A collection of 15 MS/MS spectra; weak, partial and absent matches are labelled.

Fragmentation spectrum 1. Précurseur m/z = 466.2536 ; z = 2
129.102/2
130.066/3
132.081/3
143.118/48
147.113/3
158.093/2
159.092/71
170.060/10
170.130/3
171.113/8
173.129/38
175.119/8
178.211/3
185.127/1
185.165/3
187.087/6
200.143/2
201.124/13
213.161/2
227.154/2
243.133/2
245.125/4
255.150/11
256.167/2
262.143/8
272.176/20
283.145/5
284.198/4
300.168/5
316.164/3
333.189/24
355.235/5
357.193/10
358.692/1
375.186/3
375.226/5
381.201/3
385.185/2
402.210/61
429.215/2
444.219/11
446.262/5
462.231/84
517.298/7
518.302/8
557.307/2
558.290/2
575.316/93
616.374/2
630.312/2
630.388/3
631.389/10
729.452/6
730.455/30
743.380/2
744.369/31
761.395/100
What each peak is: 175.119 y1 +R, 333.189 y3 +AS, 462.231 y4 +E, 575.316 y5 +L, 761.395 y6 +W, 381.201 y6++, 171.113 b2 +GI, 357.193 b3 +W, 158.093 y1-NH3, 245.125 y2-NH3, 316.164 y3-NH3, 444.219 y4-H2O, 557.307 y5-H2O, 558.290 y5-NH3, 743.380 y6-H2O, 744.369 y6-NH3, 143.118 a2, 243.133 int. LE, 429.215 int. WLE, 159.092 imm. W
Proposed peptides:
- GIWLEASR: high, 85%

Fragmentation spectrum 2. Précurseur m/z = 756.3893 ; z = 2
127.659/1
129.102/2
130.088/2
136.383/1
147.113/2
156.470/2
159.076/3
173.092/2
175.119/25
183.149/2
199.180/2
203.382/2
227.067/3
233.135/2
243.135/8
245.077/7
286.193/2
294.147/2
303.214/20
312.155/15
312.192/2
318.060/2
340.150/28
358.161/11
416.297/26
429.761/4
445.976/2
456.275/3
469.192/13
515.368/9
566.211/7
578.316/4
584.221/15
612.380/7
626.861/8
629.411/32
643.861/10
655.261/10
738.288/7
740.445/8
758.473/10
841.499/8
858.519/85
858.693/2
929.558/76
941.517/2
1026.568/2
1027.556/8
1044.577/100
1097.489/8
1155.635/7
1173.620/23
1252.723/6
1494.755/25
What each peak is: no ion series assigned
Proposed peptides: unknown

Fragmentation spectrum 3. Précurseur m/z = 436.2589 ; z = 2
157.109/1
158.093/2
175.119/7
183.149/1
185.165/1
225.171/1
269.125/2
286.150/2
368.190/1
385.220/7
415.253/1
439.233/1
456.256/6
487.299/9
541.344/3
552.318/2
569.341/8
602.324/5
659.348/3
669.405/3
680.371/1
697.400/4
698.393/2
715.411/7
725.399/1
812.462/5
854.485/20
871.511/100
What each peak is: 175.119 y1 +R, 487.299 y4 +ALQ, 602.324 y5 +D, 715.411 y6 +L, 385.220 b3 +RLD, 456.256 b4 +A, 569.341 b5 +L, 697.400 b6 +Q, 157.109 y1-H2O, 158.093 y1-NH3, 286.150 y2-NH3, 368.190 b3-NH3, 439.233 b4-NH3, 552.318 b5-NH3, 680.371 b6-NH3, 541.344 a5, 669.405 a6, 871.511 parent
Proposed peptides:
- RLDALQR: moderate, 80%
- RIDALQR: very low, 20%
These differ only by I and L, which have the same mass.

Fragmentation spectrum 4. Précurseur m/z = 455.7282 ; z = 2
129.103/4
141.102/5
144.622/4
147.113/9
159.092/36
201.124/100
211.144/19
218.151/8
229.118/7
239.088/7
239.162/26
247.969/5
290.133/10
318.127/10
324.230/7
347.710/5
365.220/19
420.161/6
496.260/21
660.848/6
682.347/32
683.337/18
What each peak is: 147.113 y1 +K, 218.151 y2 +A, 365.220 y3 +F, 496.260 y4 +M, 682.347 y5 +W, 229.118 b2 +DL, 129.103 y1-H2O, 201.124 a2, 290.133 int. WM-CO, 318.127 int. WM, 159.092 imm. W
Proposed peptides:
- DLWMFAK: high, 90%

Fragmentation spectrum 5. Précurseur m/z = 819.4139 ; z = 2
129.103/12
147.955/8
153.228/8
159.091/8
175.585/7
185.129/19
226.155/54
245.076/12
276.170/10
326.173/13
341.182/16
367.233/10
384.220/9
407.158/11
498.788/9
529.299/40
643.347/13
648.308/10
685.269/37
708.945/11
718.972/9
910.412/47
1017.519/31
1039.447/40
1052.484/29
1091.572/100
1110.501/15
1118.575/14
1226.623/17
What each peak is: no ion series assigned
Proposed peptides: unknown

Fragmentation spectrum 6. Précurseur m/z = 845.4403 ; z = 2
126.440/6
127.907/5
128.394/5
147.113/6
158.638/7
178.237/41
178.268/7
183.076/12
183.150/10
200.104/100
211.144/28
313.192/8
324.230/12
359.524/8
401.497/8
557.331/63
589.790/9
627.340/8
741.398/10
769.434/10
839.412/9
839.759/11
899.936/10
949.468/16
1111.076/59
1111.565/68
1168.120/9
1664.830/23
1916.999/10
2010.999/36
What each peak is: no ion series assigned
Proposed peptides: no reliable match

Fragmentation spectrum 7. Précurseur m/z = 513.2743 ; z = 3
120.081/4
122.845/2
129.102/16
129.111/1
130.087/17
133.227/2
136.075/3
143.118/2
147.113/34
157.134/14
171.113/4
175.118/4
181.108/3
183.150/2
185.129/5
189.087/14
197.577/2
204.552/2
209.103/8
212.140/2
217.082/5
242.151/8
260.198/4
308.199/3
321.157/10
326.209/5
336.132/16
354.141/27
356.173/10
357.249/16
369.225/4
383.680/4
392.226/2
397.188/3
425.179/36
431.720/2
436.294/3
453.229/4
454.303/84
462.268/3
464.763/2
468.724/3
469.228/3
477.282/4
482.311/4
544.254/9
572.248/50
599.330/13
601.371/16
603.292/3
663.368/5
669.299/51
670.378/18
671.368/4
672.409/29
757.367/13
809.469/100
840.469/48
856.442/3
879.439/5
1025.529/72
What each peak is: no ion series assigned
Proposed peptides: unassigned

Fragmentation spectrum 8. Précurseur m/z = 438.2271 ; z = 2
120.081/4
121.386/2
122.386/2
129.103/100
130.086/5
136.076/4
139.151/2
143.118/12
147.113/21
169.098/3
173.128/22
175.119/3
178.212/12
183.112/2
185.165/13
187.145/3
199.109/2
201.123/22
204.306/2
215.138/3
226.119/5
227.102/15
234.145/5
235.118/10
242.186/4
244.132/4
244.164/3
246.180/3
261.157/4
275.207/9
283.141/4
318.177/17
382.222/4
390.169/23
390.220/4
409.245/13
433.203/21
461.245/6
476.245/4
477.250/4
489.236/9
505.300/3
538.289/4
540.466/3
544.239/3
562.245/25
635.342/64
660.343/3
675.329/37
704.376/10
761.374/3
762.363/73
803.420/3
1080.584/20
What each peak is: 147.113 y1 +K, 261.157 y2 +N, 318.177 y3 +G, 433.203 y4 +D, 562.245 y5 +E, 675.329 y6 +I, 762.363 y7 +S, 201.123 b2 +LS, 129.103 y1-H2O, 130.086 y1-NH3, 244.132 y2-NH3, 544.239 y5-H2O, 183.112 b2-H2O, 173.128 a2
Proposed peptides:
- LSIEDGNK: very high, 99%

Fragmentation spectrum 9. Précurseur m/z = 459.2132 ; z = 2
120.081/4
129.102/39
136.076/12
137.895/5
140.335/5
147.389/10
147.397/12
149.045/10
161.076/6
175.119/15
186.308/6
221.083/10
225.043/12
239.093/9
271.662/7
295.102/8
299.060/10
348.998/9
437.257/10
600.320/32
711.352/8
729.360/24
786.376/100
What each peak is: 175.119 y1 +R, 437.257 y3 +YV, 600.320 y4 +Y, 729.360 y5 +E, 786.376 y6 +G, 711.352 y5-H2O, 161.076 a2, 136.076 imm. Y
Proposed peptides:
- MGEYYVR: high, 95%

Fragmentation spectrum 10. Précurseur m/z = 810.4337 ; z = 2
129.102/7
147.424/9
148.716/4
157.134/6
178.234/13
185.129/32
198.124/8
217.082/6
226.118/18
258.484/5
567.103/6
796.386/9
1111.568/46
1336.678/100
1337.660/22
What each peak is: 796.386 y6, 1111.568 y9 +TTI, 1336.678 y11 +PQ, 185.129 b2 +LA, 129.102 y1-H2O, 157.134 a2, 198.124 int. PQ-CO, 226.118 int. PQ
Proposed peptides:
- LAVPQTTIYNDEKK: high, 90%

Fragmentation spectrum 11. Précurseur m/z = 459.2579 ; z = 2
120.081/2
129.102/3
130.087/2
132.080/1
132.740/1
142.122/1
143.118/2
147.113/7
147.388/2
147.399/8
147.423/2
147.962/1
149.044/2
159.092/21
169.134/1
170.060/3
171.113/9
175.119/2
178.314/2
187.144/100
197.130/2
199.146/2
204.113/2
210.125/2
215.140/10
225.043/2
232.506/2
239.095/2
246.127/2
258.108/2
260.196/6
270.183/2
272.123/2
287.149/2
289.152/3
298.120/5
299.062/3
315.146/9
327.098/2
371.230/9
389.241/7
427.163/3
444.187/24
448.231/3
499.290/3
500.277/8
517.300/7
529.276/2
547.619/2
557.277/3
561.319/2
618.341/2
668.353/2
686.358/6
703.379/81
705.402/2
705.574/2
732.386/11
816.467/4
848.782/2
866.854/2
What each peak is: 147.113 y1 +K, 260.196 y2 +I, 389.241 y3 +E, 517.300 y4 +Q, 703.379 y5 +W, 816.467 y6 +L, 215.140 b2 +TL, 529.276 b4 +WQ, 129.102 y1-H2O, 130.087 y1-NH3, 371.230 y3-H2O, 499.290 y4-H2O, 500.277 y4-NH3, 686.358 y5-NH3, 197.130 b2-H2O, 187.144 a2, 258.108 int. QE, 287.149 int. WQ-CO, 315.146 int. WQ, 444.187 int. WQE, 557.277 int. LWQE, 159.092 imm. W
Proposed peptides:
- TLWQEIK: high, 95%

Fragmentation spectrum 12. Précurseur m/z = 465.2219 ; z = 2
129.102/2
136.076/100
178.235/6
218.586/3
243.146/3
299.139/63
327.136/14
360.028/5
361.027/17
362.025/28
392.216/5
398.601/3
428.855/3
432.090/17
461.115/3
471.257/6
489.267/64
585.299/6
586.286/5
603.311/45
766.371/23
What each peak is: 392.216 y4, 489.267 y5 +P, 603.311 y6 +N, 766.371 y7 +Y, 327.136 b2 +YY, 129.102 y1-H2O, 471.257 y5-H2O, 585.299 y6-H2O, 586.286 y6-NH3, 299.139 a2, 136.076 imm. Y
Proposed peptides:
- YYNPGTSK: high, 90%

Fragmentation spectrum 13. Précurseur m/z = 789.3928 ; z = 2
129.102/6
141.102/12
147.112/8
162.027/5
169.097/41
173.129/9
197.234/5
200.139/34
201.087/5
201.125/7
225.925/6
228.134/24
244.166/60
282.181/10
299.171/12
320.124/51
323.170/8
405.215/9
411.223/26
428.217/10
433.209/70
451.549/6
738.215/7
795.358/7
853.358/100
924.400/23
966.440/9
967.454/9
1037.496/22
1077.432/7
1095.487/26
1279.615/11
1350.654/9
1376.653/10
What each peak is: no ion series assigned
Proposed peptides: not identified

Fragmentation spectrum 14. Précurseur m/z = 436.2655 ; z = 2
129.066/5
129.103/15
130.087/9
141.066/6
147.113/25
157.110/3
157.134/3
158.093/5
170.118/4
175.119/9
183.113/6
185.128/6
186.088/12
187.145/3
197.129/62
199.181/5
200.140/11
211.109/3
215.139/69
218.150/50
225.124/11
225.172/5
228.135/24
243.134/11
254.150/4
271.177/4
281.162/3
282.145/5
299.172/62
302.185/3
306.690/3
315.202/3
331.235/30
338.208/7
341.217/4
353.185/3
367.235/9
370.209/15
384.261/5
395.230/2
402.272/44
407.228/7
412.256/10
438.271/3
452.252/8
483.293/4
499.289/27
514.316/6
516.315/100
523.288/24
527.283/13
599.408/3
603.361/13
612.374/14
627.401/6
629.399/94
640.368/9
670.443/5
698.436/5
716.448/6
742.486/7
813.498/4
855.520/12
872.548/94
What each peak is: 147.113 y1 +K, 218.150 y2 +A, 331.235 y3 +L, 402.272 y4 +A, 516.315 y5 +N, 629.399 y6 +L, 315.202 y6++, 742.486 y7 +L, 243.134 b2 +EL, 129.103 y1-H2O, 130.087 y1-NH3, 200.140 y2-H2O, 384.261 y4-H2O, 499.289 y5-NH3, 612.374 y6-NH3, 306.690 y6-NH3++, 225.124 b2-H2O, 338.208 b3-H2O, 452.252 b4-H2O, 523.288 b5-H2O, 215.139 a2, 157.134 int. AL-CO, 158.093 int. NA-CO, 185.128 int. AL, 186.088 int. NA, 228.135 int. LN, 299.172 int. LNA, 341.217 int. LLN, 370.209 int. NALA, 412.256 int. LLNA
Proposed peptides:
- ELLNALAK: very high, 99%

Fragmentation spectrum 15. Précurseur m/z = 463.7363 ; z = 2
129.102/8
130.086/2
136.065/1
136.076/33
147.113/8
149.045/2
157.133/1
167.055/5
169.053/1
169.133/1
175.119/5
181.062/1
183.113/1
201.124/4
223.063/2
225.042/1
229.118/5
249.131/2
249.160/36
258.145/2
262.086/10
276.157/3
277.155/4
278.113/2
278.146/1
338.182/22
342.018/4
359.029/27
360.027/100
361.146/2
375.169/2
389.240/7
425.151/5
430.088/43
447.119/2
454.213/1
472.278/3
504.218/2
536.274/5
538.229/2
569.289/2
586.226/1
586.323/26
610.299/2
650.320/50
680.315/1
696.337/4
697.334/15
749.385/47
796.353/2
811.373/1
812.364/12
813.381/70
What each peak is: 147.113 y1 +K, 276.157 y2 +E, 389.240 y3 +L, 536.274 y4 +M(ox), 650.320 y5 +N, 813.381 y6 +Y, 277.155 b2 +IY, 538.229 b4 +NM(ox), 129.102 y1-H2O, 130.086 y1-NH3, 258.145 y2-H2O, 472.278 y4-CH4SO, 586.323 y5-CH4SO, 749.385 y6-CH4SO, 796.353 y6-NH3, 249.160 a2, 375.169 int. NM(ox)L, 425.151 int. YNM(ox), 136.076 imm. Y
Proposed peptides:
- IYNM(ox)LEK: very high, 98%

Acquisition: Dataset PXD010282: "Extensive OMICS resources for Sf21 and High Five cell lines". Species listed for the study: Spodoptera frugiperda and Trichoplusia ni. Proteins were digested with trypsin. Processing: isotope clusters collapsed and converted to charge 1; other peaks left as measured.